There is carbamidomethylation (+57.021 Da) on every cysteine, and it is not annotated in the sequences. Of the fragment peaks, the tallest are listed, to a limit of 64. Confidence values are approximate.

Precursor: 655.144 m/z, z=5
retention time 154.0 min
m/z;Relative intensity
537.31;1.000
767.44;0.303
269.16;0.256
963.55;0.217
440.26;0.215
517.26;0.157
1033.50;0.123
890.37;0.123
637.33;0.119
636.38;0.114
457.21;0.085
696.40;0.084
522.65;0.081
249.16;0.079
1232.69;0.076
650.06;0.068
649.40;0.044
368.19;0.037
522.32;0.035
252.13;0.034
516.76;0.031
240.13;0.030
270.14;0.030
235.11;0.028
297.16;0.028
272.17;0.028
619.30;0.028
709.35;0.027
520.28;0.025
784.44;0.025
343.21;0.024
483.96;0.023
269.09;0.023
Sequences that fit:
- KPAAGLSAAPVPTAPAAGAPLMDFGNDFVPPAPR - fairly confident, 90%
Mods: none; Elemental formula: C149H231N39O42S; Source protein: Reticulon (RTN4, F6UZQ6); Protein's organism: Macaca mulatta; Neutral mass: 3270.684 Da; Stretches of unproven order: K1-A8, P10-V11, P12-A14, P15-F28, P33-R34
Matched peaks:
y2 272.17
y3 343.21
y4 440.26
y5 537.31
y5++ 269.16
y6 636.38
b8 696.40
b9 767.44
b11 963.55
b14 1232.69
y5-NH3 520.28
internal PAA 240.13
internal PTA-H2O 252.13
internal PTA 270.14
internal PAAG 297.16
internal PAAGA 368.19
internal PLMD 457.21

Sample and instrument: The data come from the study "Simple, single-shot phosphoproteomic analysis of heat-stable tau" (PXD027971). Organisms in this study: Macaca mulatta and Rattus norvegicus. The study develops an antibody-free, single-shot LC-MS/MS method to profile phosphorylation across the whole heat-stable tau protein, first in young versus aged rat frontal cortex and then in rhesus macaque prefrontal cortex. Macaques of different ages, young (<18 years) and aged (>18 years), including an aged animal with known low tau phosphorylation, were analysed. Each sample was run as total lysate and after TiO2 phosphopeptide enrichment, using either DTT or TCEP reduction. Peptides were produced with trypsin as the protease. Instrument | Q Exactive.